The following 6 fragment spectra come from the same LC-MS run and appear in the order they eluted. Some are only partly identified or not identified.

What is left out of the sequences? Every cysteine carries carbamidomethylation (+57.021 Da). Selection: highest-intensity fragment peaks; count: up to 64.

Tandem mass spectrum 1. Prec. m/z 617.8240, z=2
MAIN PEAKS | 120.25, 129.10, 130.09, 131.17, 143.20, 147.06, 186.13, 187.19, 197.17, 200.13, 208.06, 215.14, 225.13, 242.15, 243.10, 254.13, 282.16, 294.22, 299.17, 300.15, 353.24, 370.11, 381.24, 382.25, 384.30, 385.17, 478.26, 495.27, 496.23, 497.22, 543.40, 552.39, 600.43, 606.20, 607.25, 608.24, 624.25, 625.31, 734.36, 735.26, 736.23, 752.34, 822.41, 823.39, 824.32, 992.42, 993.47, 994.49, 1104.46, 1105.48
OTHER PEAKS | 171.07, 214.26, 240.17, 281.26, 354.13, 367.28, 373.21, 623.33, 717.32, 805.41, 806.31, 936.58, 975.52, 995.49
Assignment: LQGIAQQN(+0.98)SFK (0.85); LQGIAQQ(+0.98)NSFK (0.10)
The site of the modification is ambiguous.
Fragment assignments for the leading candidate: y1-H2O at 129.10 | y1 at 147.06 | b2-NH3 at 225.13 | b2 at 242.15 | b3-NH3 at 282.16 | y2 at 294.22 | b3 at 299.17 | y3 at 381.24 | y3 isotope at 382.25 | a4 at 384.30 | y4-H2O at 478.26 | y4 at 496.23 | y4 isotope at 497.22 | y5-NH3 at 607.25 | y5-NH3 isotope at 608.24 | y5 at 624.25 | y5 isotope at 625.31 | y6-H2O at 734.36 | y6 at 752.34 | y7-H2O at 805.41 | y7 at 823.39 | y7 isotope at 824.32 | y8 at 936.58 | y9-H2O at 975.52 | y9 at 993.47 | y9 isotope at 994.49

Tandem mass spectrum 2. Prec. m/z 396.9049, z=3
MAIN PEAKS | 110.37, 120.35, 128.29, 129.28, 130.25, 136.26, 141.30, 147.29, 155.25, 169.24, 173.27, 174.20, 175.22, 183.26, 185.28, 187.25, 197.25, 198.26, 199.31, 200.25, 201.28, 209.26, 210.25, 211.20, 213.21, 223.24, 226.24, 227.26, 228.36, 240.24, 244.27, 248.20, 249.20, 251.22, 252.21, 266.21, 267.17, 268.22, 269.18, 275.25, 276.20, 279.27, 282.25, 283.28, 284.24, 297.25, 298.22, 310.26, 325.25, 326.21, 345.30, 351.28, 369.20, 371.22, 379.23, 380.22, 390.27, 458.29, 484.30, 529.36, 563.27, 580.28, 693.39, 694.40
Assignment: VTVPVLW(+3.99)DKK (0.90)
Fragment assignments: y1-H2O at 129.28 | y1 at 147.29 | a2 at 173.27 | b2-H2O at 183.26 | b2 at 201.28 | y2 at 275.25 | y3 at 390.27 | y4 at 580.28 | y5 at 693.39

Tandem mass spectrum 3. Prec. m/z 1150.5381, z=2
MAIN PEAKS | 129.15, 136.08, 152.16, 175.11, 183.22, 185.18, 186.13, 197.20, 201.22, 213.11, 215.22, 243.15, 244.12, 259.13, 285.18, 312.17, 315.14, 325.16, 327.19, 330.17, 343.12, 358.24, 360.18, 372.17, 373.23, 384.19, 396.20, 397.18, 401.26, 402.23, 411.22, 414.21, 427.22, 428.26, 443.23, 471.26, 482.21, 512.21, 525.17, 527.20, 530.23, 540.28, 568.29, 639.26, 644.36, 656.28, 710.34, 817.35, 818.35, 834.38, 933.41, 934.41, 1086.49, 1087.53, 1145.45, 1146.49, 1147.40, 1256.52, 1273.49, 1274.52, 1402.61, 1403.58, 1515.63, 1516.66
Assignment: LEEVNAELEQPDVW(+3.99)NEPER (0.90)
Fragment assignments: y1 at 175.11 | a2 at 215.22 | b2 at 243.15 | b3 at 372.17 | b3 isotope at 373.23 | y3-NH3 at 384.19 | y3 at 401.26 | y3 isotope at 402.23 | a4 at 443.23 | b4 at 471.26 | y4-H2O at 512.21 | y4 at 530.23 | b5-NH3 at 568.29 | b6-NH3 at 639.26 | y5 at 644.36 | b6 at 656.28 | y6-NH3 at 817.35 | y6-NH3 isotope at 818.35 | y6 at 834.38 | y7 at 933.41 | y7 isotope at 934.41 | y9 at 1145.45 | y9 isotope at 1146.49 | y10-NH3 at 1256.52 | y10 at 1273.49 | y10 isotope at 1274.52 | y11 at 1402.61 | y11 isotope at 1403.58 | y12 at 1515.63 | y12 isotope at 1516.66

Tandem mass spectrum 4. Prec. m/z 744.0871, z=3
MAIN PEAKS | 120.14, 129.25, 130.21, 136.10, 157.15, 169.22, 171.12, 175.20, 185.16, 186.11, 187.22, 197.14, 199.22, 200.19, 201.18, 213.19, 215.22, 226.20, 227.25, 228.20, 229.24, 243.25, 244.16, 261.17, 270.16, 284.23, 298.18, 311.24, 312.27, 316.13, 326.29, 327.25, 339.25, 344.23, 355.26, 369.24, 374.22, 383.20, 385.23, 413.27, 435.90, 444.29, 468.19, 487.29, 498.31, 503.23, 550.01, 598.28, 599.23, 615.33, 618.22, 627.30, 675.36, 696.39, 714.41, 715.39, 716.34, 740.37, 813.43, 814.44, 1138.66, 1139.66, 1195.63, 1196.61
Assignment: VVITPGEPAGIGPDLVVQLAQR picked at isotope +1 (0.70); something unlisted (0.30)
Fragment assignments: y1-H2O at 157.15 | a2 at 171.12 | y1 at 175.20 | b2 at 199.22 | a3 at 284.23 | b3 at 312.27 | y3 at 374.22 | a4 at 385.23 | b4 at 413.27 | y4 at 487.29 | y5-NH3 or y11^2+ at 598.28 | y5 at 615.33 | b7 at 696.39 | y6 at 714.41 | y6 isotope at 715.39 | y7 at 813.43 | y7 isotope at 814.44 | y10 at 1138.66 | y11 at 1195.63 | y11 isotope at 1196.61

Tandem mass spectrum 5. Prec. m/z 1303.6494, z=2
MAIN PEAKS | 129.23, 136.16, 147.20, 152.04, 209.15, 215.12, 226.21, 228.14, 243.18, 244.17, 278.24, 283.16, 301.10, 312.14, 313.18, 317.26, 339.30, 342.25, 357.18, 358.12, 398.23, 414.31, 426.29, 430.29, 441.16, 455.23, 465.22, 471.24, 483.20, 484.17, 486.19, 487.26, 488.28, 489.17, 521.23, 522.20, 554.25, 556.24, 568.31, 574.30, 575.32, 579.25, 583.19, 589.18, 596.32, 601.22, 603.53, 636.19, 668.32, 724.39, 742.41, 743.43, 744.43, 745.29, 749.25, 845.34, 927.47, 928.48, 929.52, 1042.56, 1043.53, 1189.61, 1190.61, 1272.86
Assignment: IELGGENYDIIAEFN(+0.98)GQPASGLGIK (0.80); IELGGENYDIIAEFNGQ(+0.98)PASGLGIK (0.10)
The site of the modification is ambiguous.
Fragment assignments for the leading candidate: imm(Y) at 136.16 | y1 at 147.20 | a2 at 215.12 | b2 at 243.18 | y3 at 317.26 | y4 at 430.29 | y5 at 487.26 | y6 at 574.30 | y6 isotope at 575.32 | y8-H2O at 724.39 | y8 at 742.41 | y10 at 927.47 | y11 at 1042.56 | y12 at 1189.61 | y12 isotope at 1190.61

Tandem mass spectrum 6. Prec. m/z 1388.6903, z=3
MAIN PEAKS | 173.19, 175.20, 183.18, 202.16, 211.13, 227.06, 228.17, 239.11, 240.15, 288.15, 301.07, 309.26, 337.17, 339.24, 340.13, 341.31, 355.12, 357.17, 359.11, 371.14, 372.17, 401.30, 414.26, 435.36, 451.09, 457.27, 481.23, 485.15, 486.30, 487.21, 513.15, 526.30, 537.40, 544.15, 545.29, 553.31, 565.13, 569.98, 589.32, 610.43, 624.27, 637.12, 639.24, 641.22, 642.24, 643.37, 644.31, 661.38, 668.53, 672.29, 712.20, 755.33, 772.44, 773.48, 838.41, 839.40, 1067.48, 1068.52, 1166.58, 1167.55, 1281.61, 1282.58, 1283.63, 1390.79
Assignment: SNVTEGALVQNGQATALATVQQLDPIYVDVTQSSN(+0.98)DFLR (0.35); SNVTEGALVQNGQATALATVQQLDPIYVDVTQ(+0.98)SSNDFLR (0.20); SNVTEGALVQN(+0.98)GQATALATVQQLDPIYVDVTQSSNDFLR (0.20); something unlisted (0.25)
The site of the modification is ambiguous.
Fragment assignments for the leading candidate: y1 at 175.20 | b2 at 202.16 | y2 at 288.15 | b3 at 301.07 | y3 at 435.36 | b8-NH3 at 755.33 | b8 at 772.44 | y7 at 839.40 | y9 at 1068.52 | y10 at 1167.55 | b13-NH3 at 1281.61 | y11 at 1282.58 | y11 isotope at 1283.63

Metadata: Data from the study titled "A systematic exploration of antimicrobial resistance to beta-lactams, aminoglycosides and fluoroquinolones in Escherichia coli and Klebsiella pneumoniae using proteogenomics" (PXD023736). The sample under study is from Escherichia coli. Overnight Mueller-Hinton II broth cultures pelleted; lysis in deoxycholate buffer with heat and sonication, reduction, alkylation, acetone precipitation, trypsin digestion; nano-LC C18 90-min gradient, Orbitrap Fusion Lumos DDA, HCD with ion trap MS/MS. Conditions of this sample: material: cell pellet; medium: Mueller-Hinton II broth; time: overnight culture. For digestion, trypsin was used. Acquisition details: instrument Orbitrap Fusion Lumos, fragmentation HCD. Fragment masses are of low resolution, good to about 0.5 m/z.